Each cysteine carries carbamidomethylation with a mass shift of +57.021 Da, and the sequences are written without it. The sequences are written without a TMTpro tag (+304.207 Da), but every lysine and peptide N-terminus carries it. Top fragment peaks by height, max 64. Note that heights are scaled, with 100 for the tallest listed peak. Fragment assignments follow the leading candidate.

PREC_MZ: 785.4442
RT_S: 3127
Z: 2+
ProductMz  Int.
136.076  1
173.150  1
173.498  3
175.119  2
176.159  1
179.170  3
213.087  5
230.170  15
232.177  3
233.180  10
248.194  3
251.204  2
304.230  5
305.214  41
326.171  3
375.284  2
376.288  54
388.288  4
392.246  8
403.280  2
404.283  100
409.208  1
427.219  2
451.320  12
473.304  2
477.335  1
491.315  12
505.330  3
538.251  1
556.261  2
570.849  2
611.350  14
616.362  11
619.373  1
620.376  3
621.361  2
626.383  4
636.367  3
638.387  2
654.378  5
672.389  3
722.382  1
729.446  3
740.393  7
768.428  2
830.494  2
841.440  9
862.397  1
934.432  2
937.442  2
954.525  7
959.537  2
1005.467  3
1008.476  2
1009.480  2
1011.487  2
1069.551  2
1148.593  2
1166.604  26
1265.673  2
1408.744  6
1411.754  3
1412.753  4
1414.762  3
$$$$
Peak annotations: 213.087 = int(PD); 305.214 = tag ion; 326.171 = int(PDI); 376.288 = a1+; 404.283 = b1+; 427.219 = int(PDIT); 451.320 = y1+; 556.261 = int(PDITE); 611.350 = y2+; 616.362 = b3+; 722.382 = y3-H2O+; 729.446 = b4+; 740.393 = y3+; 830.494 = b5+; 841.440 = y4+; 954.525 = y5+; 959.537 = b6+; 1069.551 = y6+; 1148.593 = y7-H2O+; 1166.604 = y7+
Shortlist:
- VPDITECK, firm
Modifications: only the fixed ones
Chemical formula: C56[13C]14H118N12[15N]4O21S
Monoisotopic mass: 1568.8729 Da
Cleavages seen: 7 of 7
Protein match: NADH dehydrogenase [ubiquinone] 1 beta subcomplex subunit 10 (Ndufb10, A6HCX0)
Location: 71-78
Species: Rattus norvegicus
Neutral mass: 1568.874 Da

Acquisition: The biological source of the sample is Rattus norvegicus. Sample conditions: material: whole brain. Cleaved with trypsin. Fragmentation: HCD; instrument: Orbitrap Fusion.